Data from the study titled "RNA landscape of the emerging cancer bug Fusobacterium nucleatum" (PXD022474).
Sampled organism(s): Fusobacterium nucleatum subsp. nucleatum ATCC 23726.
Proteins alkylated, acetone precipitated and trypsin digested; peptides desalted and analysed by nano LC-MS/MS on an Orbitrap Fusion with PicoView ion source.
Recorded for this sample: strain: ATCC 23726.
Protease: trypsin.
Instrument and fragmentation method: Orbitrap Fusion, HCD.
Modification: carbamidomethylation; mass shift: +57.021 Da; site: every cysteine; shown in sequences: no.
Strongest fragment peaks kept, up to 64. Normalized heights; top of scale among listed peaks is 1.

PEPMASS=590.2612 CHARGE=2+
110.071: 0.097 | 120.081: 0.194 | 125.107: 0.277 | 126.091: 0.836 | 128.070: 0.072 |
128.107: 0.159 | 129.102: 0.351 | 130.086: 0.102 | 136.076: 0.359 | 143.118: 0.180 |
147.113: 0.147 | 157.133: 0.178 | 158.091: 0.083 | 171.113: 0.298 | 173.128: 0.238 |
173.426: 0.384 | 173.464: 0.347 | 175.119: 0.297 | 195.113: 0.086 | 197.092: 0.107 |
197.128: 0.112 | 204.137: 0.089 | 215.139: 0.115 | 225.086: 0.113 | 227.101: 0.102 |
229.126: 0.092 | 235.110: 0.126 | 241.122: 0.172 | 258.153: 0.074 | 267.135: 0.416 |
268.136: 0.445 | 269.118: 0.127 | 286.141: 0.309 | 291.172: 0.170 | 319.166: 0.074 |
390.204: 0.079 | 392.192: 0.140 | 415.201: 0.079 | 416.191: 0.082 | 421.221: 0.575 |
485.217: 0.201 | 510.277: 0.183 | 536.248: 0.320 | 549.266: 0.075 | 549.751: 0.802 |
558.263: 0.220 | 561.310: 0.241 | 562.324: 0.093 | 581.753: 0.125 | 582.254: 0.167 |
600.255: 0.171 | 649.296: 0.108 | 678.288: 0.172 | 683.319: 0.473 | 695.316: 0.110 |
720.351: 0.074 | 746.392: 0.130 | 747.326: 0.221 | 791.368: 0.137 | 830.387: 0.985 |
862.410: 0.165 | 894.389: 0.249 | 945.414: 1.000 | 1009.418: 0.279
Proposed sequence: [Acetyl]-KDFFDYM[Oxidation]R (confidence 90%)
PTMs: acetylation on the N-terminus and oxidation on M7; Calculated mass: 1178.5066 Da; Mass error: +1.0 ppm; Matched intensity: 52%; Cleavages seen: 6 of 7; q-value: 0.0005; Taxon: Fusobacterium nucleatum; Measured neutral mass: 1178.508 Da; Residues the ladder does not order: Y6-M7
Fragment annotation: 945.414 y7-CH4SO | 830.387 y6-CH4SO | 421.221 y3-CH4SO | 683.319 y5-CH4SO | 268.136 b2-H2O | 136.076 Y immonium | 536.248 y4-CH4SO | 286.141 b2 | 171.113 b1 | 175.119 y1 | 1009.418 y7 | 894.389 y6 | 747.326 y5 | 558.263 precursor-CH4SO^2+ | 485.217 y3 | 120.081 F immonium | 143.118 a1 | 678.288 b5-NH3 | 600.255 y4 | 582.254 precursor-NH3^2+ iso1 | 269.118 b2-NH3 | 581.753 precursor-NH3^2+ | 695.316 b5 | 158.091 y1-NH3 | 416.191 b3-NH3 | 415.201 b3-H2O